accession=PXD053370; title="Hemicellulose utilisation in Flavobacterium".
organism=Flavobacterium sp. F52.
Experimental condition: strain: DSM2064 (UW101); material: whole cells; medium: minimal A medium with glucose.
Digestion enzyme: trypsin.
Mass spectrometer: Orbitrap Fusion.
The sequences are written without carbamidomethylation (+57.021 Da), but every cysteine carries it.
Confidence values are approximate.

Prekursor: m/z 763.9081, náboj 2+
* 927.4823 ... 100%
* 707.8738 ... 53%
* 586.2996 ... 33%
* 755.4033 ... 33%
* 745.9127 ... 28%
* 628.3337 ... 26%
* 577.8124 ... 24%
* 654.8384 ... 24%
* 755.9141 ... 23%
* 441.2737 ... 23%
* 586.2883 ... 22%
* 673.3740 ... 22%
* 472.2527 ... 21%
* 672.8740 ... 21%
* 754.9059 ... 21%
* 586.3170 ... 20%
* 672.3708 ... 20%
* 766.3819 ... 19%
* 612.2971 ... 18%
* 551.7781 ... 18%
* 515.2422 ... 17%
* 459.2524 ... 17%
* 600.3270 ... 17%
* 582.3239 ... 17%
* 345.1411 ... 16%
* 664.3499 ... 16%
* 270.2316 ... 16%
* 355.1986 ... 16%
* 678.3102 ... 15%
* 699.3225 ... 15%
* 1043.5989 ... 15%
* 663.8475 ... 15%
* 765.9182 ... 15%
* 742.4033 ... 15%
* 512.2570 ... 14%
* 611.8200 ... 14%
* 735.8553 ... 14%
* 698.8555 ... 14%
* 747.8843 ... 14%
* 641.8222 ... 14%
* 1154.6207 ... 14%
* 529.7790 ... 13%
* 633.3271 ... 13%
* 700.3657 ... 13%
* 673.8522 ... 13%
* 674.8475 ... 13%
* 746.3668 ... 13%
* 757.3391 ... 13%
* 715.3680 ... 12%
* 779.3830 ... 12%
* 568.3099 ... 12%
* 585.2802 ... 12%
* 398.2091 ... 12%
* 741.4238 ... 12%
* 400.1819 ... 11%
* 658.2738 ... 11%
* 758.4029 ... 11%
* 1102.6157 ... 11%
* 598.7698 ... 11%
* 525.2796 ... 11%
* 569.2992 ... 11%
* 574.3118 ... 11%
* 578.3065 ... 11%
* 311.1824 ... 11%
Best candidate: ISATNIDLINTSHK (0.99)
Modified residues: none | Molecular formula: C65H111N19O23 | Theoretical neutral mass: 1525.8100 Da | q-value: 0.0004 | Observed mass: 1525.802 Da | Residues the ladder does not order: I1-S2, N5-I6, T11-K14
Annotation: 355.1986 is b4-H2O+; 472.2527 is y4+; 569.2992 is y10-NH3++; 577.8124 is y10++; 582.3239 is b6-H2O+; 586.2996 is y5+; 600.3270 is b6+; 628.3337 is y11++; 654.8384 is y12-H2O++; 663.8475 is y12++; 664.3499 is y12++ isotope; 698.8555 is y13-NH3++; 715.3680 is b7+; 754.9059 is parent-H2O++; 755.4033 is parent-NH3++; 927.4823 is y8+; 1154.6207 is y10+